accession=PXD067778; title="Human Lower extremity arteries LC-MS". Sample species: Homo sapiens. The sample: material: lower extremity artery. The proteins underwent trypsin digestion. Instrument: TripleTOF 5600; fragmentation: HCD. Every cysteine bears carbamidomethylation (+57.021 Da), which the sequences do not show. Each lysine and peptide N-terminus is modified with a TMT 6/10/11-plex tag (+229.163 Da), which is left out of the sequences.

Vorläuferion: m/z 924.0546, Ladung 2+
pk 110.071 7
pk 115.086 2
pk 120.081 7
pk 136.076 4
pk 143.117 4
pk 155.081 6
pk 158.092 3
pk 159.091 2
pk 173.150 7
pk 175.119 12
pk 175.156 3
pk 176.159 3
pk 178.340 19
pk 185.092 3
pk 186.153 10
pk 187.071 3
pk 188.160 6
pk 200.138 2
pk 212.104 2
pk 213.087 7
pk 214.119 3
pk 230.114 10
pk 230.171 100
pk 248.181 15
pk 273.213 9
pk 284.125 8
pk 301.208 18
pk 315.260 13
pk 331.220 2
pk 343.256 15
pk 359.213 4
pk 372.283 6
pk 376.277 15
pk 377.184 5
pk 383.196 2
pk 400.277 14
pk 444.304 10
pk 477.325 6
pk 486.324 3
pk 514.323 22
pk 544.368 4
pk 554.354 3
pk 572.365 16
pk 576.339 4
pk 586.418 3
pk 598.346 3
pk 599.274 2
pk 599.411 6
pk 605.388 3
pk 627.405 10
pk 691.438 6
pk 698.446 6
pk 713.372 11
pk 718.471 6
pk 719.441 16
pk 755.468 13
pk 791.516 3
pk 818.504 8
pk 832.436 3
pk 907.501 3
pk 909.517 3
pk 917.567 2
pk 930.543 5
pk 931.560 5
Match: ITQFVVPDLQTK 99%
Modifications: only the fixed ones
Molecular formula: C80[13C]8H145N17[15N]2O23
Precursor error: -1.3 ppm
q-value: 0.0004
Protein: Titin (TTN, Q8WZ42)
Position in protein: 21657-21668
Organism: Homo sapiens
Precursor neutral mass: 1846.095 Da
Order not shown by the fragments: P7-D8
Matched peaks: {"120.081": "imm F", "230.171": "whole tag", "315.260": "a1", "343.256": "b1", "376.277": "y1", "377.184": "internal TQF", "444.304": "b2", "477.325": "y2", "544.368": "a3", "554.354": "b3-H2O", "572.365": "b3", "605.388": "y3", "691.438": "a4", "718.471": "y4", "719.441": "b4", "818.504": "b5", "917.567": "b6", "930.543": "y6"}
Further peaks fit a co-eluting peptide: AVNIAGIGEPGEVTDVIEMKDR, charge 3, m/z 924.51; its peaks: y1 175.119, b2 400.277, b3 514.323, b4 627.405, b5 698.446, b6 755.468